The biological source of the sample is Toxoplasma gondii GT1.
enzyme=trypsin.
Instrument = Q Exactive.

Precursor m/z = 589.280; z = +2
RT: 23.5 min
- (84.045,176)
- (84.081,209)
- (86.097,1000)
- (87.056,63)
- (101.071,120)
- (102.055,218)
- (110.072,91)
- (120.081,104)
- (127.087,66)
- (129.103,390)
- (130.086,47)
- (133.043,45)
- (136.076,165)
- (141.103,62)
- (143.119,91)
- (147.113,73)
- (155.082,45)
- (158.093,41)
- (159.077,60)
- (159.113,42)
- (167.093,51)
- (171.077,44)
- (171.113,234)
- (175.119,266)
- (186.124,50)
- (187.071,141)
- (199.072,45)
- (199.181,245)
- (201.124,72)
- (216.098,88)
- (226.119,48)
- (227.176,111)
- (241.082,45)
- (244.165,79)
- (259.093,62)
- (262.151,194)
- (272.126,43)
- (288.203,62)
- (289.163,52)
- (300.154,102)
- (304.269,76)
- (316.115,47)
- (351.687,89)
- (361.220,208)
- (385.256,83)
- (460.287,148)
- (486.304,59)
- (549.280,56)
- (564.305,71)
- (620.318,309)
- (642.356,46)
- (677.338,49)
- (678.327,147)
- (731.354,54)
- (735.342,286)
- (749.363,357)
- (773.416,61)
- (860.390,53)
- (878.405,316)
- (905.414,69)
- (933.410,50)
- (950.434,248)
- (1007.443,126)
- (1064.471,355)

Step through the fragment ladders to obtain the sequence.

For precursor m/z 589.280 and charge 2+: neutral mass 1176.545 Da.

Start at 19.018 (water plus a proton) and follow the y series from the C-terminus:
y1 175.119: +156.101 = R
y2 262.151: +87.032 = S
y3 361.220: +99.069 = V
y4 460.287: +99.067 = V
y5 620.318: +160.031 = C(+57.02)
y6 749.363: +129.045 = E
y7 878.405: +129.042 = E
y8 1007.443: +129.038 = E
y9 1064.471: +57.028 = G
From the last y ion to the whole peptide (MH+): 113.08 = L/I

We read the b series from the N-terminus, starting from a proton (1.007):
b2 171.113: +170.106 = a gap that may be A + V, or G + L/I (this step gives no order)
b3 300.154: +129.041 = E

Record: peptide LGEEEC(+57.02)VVSR, matched; mass 1176.544 Da, calculated. The ladders do not distinguish L from I.

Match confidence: very strong, 99%
Ions assigned:
175.12: y1
262.15: y2
361.22: y3
460.29: y4
620.32: y5
749.36: y6
878.41: y7
1007.44: y8
1064.47: y9
171.11: b2
300.15: b3
158.09: y1-NH3
731.35: y6-H2O
860.39: y7-H2O
143.12: a2
159.08: int GE-CO
187.07: int GE
241.08: int EE-H2O
259.09: int EE
316.12: int GEE
84.05: Imm-E-H2O
86.10: Imm-L/I
102.06: Imm-E
133.04: Imm-C(cam)